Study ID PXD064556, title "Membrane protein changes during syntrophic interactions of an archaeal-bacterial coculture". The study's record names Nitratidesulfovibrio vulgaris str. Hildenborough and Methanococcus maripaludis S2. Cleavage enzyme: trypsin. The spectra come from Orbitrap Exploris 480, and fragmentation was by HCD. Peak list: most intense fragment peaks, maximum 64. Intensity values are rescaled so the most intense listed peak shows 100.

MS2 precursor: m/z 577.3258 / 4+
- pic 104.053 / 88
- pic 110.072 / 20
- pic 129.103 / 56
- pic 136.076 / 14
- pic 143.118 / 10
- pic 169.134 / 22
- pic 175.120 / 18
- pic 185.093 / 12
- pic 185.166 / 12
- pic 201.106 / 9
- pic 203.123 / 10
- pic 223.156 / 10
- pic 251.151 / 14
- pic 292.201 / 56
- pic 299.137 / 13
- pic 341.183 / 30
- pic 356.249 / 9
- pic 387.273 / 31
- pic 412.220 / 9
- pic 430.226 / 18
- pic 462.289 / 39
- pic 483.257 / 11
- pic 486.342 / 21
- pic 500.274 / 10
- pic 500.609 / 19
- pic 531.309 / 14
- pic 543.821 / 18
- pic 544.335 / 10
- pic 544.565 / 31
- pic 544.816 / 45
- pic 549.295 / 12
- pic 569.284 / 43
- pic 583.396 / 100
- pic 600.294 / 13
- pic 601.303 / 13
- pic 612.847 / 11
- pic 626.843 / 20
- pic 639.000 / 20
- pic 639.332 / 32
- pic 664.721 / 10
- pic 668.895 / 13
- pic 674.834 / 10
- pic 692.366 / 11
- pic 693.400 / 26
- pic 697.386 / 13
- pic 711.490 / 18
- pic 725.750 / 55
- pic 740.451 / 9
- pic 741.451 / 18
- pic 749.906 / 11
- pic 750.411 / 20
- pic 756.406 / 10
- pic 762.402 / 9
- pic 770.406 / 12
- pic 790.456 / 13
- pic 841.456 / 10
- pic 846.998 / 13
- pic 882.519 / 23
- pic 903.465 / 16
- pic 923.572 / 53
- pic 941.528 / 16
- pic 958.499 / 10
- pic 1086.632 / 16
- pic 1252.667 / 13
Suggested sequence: MPSNLALKDHLYPDKPVVLR (prob. 99%)
Elemental formula: C105H172N28O28S
Matched intensity: 61%
Source protein: Type IV pilus assembly PilZ (DVU_2684, Q728C0)
Organism: Nitratidesulfovibrio vulgaris
Precursor neutral mass: 2305.274 Da
Labelled peaks:
104.053  immonium M
110.072  immonium H
136.076  immonium Y
175.120  y_1
185.093  PS internal
201.106  a_2
223.156  HL-CO internal
251.151  HL internal
292.201  y_5^2
299.137  PSN internal
341.183  PDK internal
356.249  y_6^2
387.273  y_3
412.220  PSNL internal
462.289  y_8^2
483.257  PSNLA internal
486.342  y_4
543.821  y_9^2
544.565  y_19^4
544.816  y_19^4 M+1
583.396  y_5
668.895  y_11^2
692.366  b_12^2
693.400  y_18^3
711.490  y_6
725.750  y_19^3
790.456  y_13^2
846.998  y_14^2
882.519  y_15^2
923.572  y_8
1086.632  y_9